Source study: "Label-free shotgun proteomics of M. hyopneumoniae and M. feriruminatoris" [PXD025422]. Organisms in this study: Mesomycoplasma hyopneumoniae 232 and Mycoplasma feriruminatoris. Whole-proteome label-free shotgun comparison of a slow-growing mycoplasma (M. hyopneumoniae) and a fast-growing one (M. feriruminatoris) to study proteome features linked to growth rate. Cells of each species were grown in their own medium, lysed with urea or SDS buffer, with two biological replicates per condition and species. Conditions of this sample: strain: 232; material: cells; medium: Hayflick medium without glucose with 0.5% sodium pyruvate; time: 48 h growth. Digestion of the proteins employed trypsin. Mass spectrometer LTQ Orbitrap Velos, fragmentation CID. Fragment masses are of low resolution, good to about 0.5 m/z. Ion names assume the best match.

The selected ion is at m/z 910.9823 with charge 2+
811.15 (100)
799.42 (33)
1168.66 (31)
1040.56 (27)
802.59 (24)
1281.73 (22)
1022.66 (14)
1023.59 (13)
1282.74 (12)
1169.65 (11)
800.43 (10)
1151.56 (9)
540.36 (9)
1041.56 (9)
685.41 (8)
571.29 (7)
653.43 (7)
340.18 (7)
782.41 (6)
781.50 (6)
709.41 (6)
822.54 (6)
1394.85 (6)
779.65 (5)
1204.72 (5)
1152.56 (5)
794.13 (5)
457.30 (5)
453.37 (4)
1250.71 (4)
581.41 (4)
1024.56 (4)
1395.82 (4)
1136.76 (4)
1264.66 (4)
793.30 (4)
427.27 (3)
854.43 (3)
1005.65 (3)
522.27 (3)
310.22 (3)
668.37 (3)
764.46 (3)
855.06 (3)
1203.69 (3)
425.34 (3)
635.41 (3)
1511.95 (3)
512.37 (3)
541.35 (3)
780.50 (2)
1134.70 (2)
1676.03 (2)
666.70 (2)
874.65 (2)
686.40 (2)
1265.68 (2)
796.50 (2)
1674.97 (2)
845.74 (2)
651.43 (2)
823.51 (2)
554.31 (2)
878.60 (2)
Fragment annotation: 310.22 = y2, 457.30 = y3, 571.29 = y4, 685.41 = y5, 799.42 = y6, 1040.56 = y8, 1168.66 = y9, 1281.73 = y10, 1394.85 = y11, 811.15 = y13 2+, 854.43 = y14 2+, 427.27 = b4, 540.36 = b5, 653.43 = b6, 781.50 = b7, 1022.66 = b9, 1136.76 = b10, 1250.71 = b11, 1511.95 = b13, 1674.97 = b14, 554.31 = y4-NH3, 668.37 = y5-NH3, 782.41 = y6-NH3, 1151.56 = y9-NH3, 1264.66 = y10-NH3, 522.27 = b5-H2O, 635.41 = b6-H2O, 764.46 = b7-NH3, 1005.65 = b9-NH3, 512.37 = a5, 541.35 = b5 isotope, 686.40 = y5 isotope, 800.43 = y6 isotope, 1041.56 = y8 isotope, 1152.56 = y9-NH3 isotope, 1169.65 = y9 isotope, 1265.68 = y10-NH3 isotope, 1282.74 = y10 isotope, 1395.82 = y11 isotope, 1676.03 = b14 isotope
Candidates: {"ISPEIIQQINNNFYK": "high"}
Mods: none
Chemical formula: C83H129N21O25
Calculated monoisotopic mass: 1819.9468 Da
Bonds covered: 12 of 14
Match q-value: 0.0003
Measured neutral mass: 1819.950 Da